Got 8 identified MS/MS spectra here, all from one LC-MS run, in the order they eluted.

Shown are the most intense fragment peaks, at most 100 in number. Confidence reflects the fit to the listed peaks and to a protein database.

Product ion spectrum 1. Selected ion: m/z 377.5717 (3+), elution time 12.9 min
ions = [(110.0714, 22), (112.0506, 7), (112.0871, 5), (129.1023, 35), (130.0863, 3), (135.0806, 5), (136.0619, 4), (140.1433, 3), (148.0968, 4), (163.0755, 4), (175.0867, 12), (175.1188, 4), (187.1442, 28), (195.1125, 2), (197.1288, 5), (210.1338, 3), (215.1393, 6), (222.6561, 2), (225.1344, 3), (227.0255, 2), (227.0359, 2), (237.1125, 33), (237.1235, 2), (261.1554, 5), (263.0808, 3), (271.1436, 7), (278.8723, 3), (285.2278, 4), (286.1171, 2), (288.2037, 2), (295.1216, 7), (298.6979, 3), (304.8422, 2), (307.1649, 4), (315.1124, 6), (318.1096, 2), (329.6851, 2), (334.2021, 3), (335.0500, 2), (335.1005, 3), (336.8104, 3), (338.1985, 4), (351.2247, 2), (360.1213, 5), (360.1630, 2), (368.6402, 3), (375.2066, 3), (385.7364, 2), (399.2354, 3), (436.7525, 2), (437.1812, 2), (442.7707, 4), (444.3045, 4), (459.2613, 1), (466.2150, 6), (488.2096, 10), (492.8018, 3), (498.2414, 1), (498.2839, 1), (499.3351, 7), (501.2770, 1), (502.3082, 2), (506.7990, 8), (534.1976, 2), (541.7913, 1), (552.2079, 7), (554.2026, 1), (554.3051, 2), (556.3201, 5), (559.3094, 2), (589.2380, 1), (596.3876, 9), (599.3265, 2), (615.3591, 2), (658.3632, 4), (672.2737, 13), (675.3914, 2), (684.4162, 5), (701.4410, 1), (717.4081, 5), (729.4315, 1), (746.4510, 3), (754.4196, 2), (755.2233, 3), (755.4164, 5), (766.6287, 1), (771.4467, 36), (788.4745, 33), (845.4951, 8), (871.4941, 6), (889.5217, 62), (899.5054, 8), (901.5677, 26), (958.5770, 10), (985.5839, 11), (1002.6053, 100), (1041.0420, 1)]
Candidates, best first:
1) KTISKERRL | 0.99
Marked peaks: [(1002.61, "y(8)+"), (771.45, "y(6)-NH3+"), (788.47, "y(6)+"), (985.58, "y(8)-NH3+"), (112.09, "imm. R-NH3"), (556.32, "y(4)-NH3+"), (684.42, "y(5)-NH3+"), (444.30, "y(3)+"), (442.77, "y(7)-NH3++"), (492.80, "y(8)-H2O++"), (385.74, "y(6)-H2O++"), (351.22, "y(5)++"), (222.66, "y(3)++"), (288.20, "y(2)+"), (701.44, "y(5)+"), (501.28, "int(SKER)")]

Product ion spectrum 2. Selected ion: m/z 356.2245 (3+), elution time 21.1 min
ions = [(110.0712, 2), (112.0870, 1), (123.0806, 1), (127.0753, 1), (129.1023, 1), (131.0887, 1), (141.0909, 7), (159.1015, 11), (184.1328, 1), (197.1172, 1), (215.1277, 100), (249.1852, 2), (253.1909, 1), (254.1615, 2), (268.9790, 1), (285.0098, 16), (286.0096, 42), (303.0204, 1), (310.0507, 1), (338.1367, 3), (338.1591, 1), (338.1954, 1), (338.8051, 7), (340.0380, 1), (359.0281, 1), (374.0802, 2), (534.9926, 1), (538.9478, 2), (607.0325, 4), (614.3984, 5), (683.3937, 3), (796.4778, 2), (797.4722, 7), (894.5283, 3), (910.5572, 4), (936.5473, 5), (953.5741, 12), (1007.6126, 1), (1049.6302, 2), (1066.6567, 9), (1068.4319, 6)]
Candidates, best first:
1) RPLGQRARL | 0.90
Marked peaks: [(1066.66, "parent+"), (910.56, "y(8)+"), (683.39, "y(6)-NH3+"), (254.16, "b(2)+"), (796.48, "y(7)-NH3+"), (112.09, "imm. R-NH3")]

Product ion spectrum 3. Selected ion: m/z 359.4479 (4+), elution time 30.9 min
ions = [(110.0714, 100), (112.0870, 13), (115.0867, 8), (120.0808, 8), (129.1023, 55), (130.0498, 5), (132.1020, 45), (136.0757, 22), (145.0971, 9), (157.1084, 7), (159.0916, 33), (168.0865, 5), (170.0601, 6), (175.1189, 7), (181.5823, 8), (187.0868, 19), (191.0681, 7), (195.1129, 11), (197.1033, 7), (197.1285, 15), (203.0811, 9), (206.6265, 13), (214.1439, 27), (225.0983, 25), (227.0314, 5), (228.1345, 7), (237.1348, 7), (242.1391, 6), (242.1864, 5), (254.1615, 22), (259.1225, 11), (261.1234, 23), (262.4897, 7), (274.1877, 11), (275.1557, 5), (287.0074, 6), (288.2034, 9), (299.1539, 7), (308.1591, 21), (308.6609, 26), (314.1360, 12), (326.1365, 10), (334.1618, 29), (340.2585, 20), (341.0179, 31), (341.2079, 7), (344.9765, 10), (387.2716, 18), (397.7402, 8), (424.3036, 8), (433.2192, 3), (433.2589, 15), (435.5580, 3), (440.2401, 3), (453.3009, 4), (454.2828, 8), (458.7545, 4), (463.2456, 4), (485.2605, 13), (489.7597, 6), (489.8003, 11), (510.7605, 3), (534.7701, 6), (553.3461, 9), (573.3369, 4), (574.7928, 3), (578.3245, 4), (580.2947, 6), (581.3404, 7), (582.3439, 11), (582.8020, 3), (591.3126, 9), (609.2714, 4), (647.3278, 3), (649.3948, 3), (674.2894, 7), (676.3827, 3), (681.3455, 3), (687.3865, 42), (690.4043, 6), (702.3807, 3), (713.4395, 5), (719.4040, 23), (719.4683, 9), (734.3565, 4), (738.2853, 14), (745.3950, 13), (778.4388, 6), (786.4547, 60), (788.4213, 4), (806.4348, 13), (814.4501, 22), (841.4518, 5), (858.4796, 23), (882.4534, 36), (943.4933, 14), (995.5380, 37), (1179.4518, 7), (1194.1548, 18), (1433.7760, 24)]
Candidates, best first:
1) RPWHREGEVRL | 0.99
Marked peaks: [(110.07, "imm. H"), (132.10, "y(1)+"), (995.54, "y(8)+"), (159.09, "imm. W"), (858.48, "y(7)+"), (254.16, "b(2)+"), (387.27, "y(3)+"), (112.09, "imm. R-NH3"), (288.20, "y(2)+"), (591.31, "y(9)++"), (237.13, "b(2)-NH3+"), (489.76, "y(8)-NH3++"), (841.45, "y(7)-NH3+"), (573.34, "y(5)+"), (582.80, "y(9)-NH3++"), (440.24, "b(3)+"), (702.38, "y(6)+")]

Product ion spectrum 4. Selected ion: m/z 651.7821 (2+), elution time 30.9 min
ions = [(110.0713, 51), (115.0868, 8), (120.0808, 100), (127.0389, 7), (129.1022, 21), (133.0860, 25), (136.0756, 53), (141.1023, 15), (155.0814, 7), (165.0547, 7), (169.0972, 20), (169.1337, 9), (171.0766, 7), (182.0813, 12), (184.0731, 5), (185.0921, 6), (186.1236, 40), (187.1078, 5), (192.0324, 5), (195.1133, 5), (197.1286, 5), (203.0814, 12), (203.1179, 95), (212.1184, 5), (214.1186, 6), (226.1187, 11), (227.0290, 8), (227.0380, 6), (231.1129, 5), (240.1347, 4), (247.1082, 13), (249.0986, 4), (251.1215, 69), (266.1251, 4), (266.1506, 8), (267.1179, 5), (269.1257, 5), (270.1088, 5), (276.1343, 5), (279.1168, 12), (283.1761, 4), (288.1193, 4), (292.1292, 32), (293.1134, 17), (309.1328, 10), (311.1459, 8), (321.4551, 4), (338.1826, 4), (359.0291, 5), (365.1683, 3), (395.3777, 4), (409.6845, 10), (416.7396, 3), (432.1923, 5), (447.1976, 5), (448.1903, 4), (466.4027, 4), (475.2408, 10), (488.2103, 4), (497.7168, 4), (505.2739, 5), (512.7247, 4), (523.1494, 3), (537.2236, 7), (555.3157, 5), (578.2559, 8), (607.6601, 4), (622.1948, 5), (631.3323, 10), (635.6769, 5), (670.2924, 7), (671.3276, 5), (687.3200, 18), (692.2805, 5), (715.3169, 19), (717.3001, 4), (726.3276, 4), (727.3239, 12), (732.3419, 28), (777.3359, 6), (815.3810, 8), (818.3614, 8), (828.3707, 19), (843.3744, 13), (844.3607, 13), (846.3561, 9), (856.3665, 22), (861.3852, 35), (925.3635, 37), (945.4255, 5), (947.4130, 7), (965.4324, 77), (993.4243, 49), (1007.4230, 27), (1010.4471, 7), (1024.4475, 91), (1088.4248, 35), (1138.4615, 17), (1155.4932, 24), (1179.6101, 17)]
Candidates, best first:
1) FMYEREHQY | 0.99
Marked peaks: [(120.08, "imm. F"), (1024.45, "y(7)+"), (965.43, "a(7)+"), (251.12, "a(2)+"), (136.08, "imm. Y"), (110.07, "imm. H"), (993.42, "b(7)+"), (861.39, "y(6)+"), (292.13, "y(2)-H2O+"), (732.34, "y(5)+"), (1007.42, "y(7)-NH3+"), (1155.49, "y(8)+"), (856.37, "b(6)+"), (828.37, "a(6)+"), (715.32, "y(5)-NH3+"), (1138.46, "y(8)-NH3+"), (293.11, "y(2)-NH3+"), (843.37, "y(6)-H2O+"), (844.36, "y(6)-NH3+"), (182.08, "y(1)+"), (727.32, "b(5)+"), (279.12, "b(2)+"), (578.26, "int(YERE)"), (447.20, "y(3)+"), (266.13, "int(HQ)"), (488.21, "b(7)-H2O++"), (512.72, "y(7)++")]

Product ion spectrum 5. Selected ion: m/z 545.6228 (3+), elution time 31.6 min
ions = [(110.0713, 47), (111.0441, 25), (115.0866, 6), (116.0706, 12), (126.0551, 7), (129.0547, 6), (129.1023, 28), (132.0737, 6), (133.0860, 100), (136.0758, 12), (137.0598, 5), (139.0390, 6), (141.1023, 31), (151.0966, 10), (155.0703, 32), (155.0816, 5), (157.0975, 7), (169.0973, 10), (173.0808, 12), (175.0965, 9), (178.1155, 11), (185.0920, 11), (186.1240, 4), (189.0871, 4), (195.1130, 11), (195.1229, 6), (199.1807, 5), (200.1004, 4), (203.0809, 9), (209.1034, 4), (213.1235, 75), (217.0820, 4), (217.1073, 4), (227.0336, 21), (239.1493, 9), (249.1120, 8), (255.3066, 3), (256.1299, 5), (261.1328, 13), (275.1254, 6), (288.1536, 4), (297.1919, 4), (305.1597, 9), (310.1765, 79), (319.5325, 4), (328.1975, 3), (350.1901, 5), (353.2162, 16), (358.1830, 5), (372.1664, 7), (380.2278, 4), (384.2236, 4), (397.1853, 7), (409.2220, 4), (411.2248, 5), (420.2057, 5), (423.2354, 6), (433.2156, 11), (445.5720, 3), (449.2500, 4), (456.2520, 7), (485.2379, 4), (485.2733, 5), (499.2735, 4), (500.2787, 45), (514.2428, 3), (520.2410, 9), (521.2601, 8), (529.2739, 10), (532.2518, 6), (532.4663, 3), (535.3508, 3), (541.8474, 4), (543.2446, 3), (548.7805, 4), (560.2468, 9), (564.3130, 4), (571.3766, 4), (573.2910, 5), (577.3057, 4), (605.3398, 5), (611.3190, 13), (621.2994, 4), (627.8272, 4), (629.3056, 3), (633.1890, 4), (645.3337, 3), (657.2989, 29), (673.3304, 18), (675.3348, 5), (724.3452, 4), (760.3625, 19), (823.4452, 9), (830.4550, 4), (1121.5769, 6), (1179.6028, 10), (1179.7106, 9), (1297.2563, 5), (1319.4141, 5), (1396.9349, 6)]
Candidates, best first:
1) APSTYAHLSPAKTPPP | 0.99
Marked peaks: [(310.18, "y(3)+"), (213.12, "y(2)+"), (110.07, "imm. H"), (141.10, "a(2)+"), (657.30, "int(PSTYAH)"), (136.08, "imm. Y"), (116.07, "y(1)+"), (195.11, "y(2)-H2O+"), (169.10, "b(2)+"), (520.24, "b(5)+"), (372.17, "int(YAH)"), (256.13, "b(3)+"), (411.22, "y(4)+"), (297.19, "int(PAK)"), (384.22, "int(SPAK)"), (548.78, "b(11)++"), (409.22, "int(AHLS)")]

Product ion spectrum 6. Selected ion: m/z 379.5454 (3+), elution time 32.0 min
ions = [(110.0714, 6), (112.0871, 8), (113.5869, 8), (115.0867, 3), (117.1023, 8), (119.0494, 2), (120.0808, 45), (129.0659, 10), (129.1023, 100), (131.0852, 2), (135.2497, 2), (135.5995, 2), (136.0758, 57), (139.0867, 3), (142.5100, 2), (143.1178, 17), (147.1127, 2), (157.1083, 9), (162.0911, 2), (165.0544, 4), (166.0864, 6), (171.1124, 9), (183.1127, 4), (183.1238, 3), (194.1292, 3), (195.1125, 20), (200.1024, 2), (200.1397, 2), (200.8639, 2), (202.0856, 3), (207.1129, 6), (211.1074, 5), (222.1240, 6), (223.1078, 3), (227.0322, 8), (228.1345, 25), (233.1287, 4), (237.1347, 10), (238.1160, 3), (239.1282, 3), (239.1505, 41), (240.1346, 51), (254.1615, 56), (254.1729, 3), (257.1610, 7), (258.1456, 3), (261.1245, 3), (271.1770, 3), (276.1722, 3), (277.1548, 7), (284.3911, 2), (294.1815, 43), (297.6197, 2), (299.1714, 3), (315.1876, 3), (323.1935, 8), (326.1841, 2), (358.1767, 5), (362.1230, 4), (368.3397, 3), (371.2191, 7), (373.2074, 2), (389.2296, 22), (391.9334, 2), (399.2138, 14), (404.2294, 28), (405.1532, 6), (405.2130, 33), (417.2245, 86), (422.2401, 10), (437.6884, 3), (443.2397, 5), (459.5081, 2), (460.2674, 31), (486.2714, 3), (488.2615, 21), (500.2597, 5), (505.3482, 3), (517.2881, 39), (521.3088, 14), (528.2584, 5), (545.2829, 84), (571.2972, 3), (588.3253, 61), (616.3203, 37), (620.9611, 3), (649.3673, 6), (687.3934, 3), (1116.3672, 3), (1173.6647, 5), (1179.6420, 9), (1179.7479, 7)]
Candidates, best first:
1) RPYAGAVQKF | 0.99
Marked peaks: [(417.22, "b(3)+"), (545.28, "b(5)+"), (588.33, "a(6)+"), (136.08, "imm. Y"), (254.16, "b(2)+"), (120.08, "imm. F"), (294.18, "y(2)+"), (517.29, "a(5)+"), (616.32, "b(6)+"), (405.21, "y(3)-NH3+"), (460.27, "a(4)+"), (404.23, "y(3)-H2O+"), (228.13, "int(VQ)"), (389.23, "a(3)+"), (488.26, "b(4)+"), (143.12, "int(AV-CO)"), (399.21, "b(3)-H2O+"), (521.31, "y(4)+"), (237.13, "b(2)-NH3+"), (422.24, "y(3)+"), (129.07, "int(AG)"), (171.11, "int(AV)"), (112.09, "imm. R-NH3"), (257.16, "int(QK)"), (277.15, "y(2)-NH3+"), (649.37, "y(6)+"), (166.09, "y(1)+"), (528.26, "b(5)-NH3+"), (233.13, "int(PY-CO)"), (299.17, "int(AVQ)"), (486.27, "b(9)++"), (261.12, "int(PY)"), (276.17, "y(2)-H2O+"), (200.14, "int(VQ-CO)"), (200.10, "int(AGA)")]

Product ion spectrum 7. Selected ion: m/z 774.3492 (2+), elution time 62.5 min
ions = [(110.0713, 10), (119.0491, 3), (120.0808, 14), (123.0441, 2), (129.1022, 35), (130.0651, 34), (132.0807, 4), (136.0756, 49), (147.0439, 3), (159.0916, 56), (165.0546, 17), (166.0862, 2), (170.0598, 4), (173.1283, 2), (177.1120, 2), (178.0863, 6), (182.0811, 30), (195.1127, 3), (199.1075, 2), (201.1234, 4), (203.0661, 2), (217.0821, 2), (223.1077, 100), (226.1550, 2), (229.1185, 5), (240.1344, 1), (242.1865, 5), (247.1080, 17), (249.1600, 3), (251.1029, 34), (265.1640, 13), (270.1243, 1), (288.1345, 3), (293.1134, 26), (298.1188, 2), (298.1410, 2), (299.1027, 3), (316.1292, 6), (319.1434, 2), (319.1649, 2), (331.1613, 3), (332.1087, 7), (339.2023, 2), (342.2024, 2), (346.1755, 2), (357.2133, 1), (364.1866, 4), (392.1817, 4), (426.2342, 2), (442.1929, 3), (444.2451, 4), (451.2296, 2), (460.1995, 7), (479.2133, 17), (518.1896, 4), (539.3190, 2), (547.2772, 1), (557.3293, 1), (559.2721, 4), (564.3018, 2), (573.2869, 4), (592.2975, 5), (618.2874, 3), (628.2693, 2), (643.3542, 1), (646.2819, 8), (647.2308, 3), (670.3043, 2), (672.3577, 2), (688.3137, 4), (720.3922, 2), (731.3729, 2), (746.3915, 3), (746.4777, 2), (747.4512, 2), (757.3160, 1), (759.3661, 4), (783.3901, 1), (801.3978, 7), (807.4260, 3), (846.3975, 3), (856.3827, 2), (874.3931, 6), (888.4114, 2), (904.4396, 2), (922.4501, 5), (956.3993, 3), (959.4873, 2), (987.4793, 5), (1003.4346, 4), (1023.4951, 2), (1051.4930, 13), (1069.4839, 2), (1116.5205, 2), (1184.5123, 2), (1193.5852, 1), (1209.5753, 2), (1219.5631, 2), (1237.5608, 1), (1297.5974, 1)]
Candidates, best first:
1) SYLDLKSDEWEY | 0.99
Marked peaks: [(223.11, "a(2)+"), (159.09, "imm. W"), (136.08, "imm. Y"), (251.10, "b(2)+"), (182.08, "y(1)+"), (293.11, "y(2)-H2O+"), (479.21, "b(4)+"), (1051.49, "b(9)+"), (332.11, "int(SDE)"), (316.13, "int(EW)"), (592.30, "b(5)+"), (229.12, "int(LD)"), (242.19, "int(LK)"), (922.45, "b(8)+"), (444.25, "int(DLKS)"), (364.19, "b(3)+"), (518.19, "int(SDEW)"), (201.12, "int(LD-CO)"), (392.18, "int(YLD)"), (956.40, "y(7)+"), (331.16, "int(KSD)"), (807.43, "b(7)+"), (288.13, "int(EW-CO)"), (203.07, "int(SD)"), (564.30, "a(5)+"), (1219.56, "b(10)-H2O+"), (346.18, "b(3)-H2O+"), (1023.50, "a(9)+"), (904.44, "b(8)-H2O+"), (342.20, "int(LDL)"), (1069.48, "y(8)+"), (1184.51, "y(9)+"), (720.39, "b(6)+"), (298.12, "int(EW-H2O)"), (1297.60, "y(10)+"), (357.21, "int(DLK)")]

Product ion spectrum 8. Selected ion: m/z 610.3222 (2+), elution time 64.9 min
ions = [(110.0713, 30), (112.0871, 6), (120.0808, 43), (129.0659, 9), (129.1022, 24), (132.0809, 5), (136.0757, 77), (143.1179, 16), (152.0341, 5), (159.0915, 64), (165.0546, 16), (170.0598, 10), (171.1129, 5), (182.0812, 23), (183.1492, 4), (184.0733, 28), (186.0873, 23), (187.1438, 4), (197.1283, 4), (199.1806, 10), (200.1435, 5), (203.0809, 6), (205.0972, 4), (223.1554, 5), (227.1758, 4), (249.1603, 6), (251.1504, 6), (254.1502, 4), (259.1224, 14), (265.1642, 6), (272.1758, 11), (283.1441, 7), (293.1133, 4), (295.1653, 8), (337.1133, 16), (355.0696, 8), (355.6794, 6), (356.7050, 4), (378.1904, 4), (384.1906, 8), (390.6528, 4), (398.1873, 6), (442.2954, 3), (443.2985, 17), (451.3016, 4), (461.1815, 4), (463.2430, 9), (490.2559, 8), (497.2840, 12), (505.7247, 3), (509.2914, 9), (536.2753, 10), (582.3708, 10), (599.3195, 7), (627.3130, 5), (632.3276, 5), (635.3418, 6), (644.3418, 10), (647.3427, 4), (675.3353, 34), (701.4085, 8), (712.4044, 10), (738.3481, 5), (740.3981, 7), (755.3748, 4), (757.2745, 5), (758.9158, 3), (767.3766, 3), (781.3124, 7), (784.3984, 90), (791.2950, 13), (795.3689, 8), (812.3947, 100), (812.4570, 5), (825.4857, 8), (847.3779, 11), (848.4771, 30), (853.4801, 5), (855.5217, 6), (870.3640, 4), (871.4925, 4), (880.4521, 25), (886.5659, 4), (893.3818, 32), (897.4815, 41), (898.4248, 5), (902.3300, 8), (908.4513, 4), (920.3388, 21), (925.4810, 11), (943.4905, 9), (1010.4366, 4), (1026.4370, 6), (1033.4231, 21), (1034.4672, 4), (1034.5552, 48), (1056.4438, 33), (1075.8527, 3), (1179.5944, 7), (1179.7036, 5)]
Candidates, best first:
1) GQWFRHLLY | 0.99
Marked peaks: [(812.39, "b(6)+"), (784.40, "a(6)+"), (136.08, "imm. Y"), (159.09, "imm. W"), (1034.56, "y(7)+"), (120.08, "imm. F"), (897.48, "a(7)+"), (675.34, "b(5)+"), (848.48, "y(6)+"), (110.07, "imm. H"), (186.09, "b(2)+"), (182.08, "y(1)+"), (925.48, "b(7)+"), (463.24, "b(7)++"), (701.41, "y(5)+"), (795.37, "b(6)-NH3+"), (295.17, "y(2)+"), (490.26, "int(WFR)"), (398.19, "b(6)-NH3++"), (112.09, "imm. R-NH3"), (627.31, "int(WFRH)"), (647.34, "a(5)+"), (908.45, "b(7)-NH3+")]

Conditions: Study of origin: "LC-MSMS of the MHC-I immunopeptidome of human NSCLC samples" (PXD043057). Sample organism: Homo sapiens. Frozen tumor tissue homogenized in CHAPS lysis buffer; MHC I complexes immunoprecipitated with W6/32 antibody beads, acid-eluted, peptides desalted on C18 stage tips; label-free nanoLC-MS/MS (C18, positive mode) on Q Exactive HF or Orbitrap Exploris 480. Sample conditions: material: lung tumor tissue; clinical group: non-small cell lung carcinoma; extract: MHC class I immunoprecipitation (W6/32), eluted peptides. The peptides were not produced by a protease digestion step.